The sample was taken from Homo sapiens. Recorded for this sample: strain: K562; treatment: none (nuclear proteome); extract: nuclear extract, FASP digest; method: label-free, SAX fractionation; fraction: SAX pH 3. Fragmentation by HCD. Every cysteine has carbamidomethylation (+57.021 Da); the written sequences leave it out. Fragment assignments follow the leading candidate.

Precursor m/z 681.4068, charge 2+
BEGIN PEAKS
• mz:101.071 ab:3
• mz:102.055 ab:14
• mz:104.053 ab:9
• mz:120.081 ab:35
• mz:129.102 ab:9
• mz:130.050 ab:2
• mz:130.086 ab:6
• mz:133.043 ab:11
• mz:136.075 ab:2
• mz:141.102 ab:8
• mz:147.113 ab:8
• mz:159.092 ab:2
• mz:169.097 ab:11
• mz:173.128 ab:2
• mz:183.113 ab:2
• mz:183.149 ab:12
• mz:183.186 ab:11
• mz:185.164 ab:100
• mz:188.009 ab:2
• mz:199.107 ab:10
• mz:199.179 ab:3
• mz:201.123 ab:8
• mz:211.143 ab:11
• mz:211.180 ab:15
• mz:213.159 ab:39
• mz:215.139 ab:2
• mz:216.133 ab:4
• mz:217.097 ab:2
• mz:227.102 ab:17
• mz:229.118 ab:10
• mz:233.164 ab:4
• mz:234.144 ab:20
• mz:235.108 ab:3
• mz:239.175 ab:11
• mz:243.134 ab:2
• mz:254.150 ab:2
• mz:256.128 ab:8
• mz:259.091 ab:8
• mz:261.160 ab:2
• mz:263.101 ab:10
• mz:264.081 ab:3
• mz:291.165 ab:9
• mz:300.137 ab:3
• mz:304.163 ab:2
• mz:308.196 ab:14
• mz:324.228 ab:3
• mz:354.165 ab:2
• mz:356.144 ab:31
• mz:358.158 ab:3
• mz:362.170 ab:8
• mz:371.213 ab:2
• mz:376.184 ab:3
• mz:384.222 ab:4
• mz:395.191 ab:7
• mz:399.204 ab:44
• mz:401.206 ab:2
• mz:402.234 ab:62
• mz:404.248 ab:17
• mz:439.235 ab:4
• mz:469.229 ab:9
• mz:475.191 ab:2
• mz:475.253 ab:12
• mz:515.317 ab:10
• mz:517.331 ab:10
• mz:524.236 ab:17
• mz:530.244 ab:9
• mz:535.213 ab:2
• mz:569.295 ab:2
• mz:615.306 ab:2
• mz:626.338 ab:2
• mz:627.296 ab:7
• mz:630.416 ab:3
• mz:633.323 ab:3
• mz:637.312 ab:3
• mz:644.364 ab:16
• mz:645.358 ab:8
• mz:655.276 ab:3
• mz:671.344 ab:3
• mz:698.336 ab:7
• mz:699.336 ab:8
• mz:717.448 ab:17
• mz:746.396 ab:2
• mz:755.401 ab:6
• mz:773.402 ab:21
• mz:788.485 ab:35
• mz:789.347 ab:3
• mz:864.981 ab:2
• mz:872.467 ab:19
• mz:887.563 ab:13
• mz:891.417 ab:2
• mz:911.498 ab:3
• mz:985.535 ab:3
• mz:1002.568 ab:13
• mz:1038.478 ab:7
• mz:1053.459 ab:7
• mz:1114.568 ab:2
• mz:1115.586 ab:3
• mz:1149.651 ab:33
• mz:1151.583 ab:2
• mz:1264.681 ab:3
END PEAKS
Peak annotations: y1 +K (147.113), y2 +S (234.144), y3 +G (291.165), y4 +L (404.248), y5 +I (517.331), y6 +I (630.416), y7 +S (717.448), y8 +A (788.485), y9 +V (887.563), y10 +D (1002.568), y11 +F (1149.651), b2 +VI (213.159), b4 +FD (475.253), b6 +VA (645.358), y1-H2O (129.102), y1-NH3 (130.086), y2-H2O (216.133), a2 (185.164), int FDV (362.170), int IFD (376.184), immonium F (120.081)
Peptide matches:
* VIFDVASIILGSK, probability 0.99
Mods: none | Molecular formula: C64H108N14O18 | Mass error: +1.8 ppm | Intensity explained: 40% | Neutral mass: 1360.799 Da | Residues whose order the peaks leave open: V1-I2